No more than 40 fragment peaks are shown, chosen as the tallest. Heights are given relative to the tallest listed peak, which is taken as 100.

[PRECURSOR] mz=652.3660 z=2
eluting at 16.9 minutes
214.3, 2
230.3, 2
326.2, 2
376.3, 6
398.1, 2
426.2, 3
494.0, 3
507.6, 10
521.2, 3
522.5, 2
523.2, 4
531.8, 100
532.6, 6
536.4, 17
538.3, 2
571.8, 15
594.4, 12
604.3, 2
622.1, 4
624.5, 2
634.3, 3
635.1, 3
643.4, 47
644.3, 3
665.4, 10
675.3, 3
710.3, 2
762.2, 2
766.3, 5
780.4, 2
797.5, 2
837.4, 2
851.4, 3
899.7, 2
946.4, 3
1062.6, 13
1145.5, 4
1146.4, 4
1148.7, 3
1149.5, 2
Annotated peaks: y1 376.3, y3 594.4, y4 665.4, y5 766.3, y6 837.4, y8 1062.6, y8++ 531.8, b5 538.3, b7 710.3, b8 797.5, b8-NH3 780.4, precursor-H2O++ 643.4
Hits:
- QIPQATASMK(tmt), 99%
Formula: C53[13C]4H99N14[15N]O17S
Precursor error: +0.4 ppm
Bonds covered: 7 of 9
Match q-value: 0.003
Neutral mass: 1302.717 Da
Residues the ladder does not order: Q1-I2, P3-Q4

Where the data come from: Species in the dataset: Homo sapiens and Mus musculus. Experimental condition: material: sorted blood reticulocytes; method: TMT multiplexed, SPS-MS3 with FAIMS; fraction: BPRP fraction 11. The proteins had been digested by trypsin. Dissociation method: CID. MS2 resolution: low (0.5 m/z tolerance).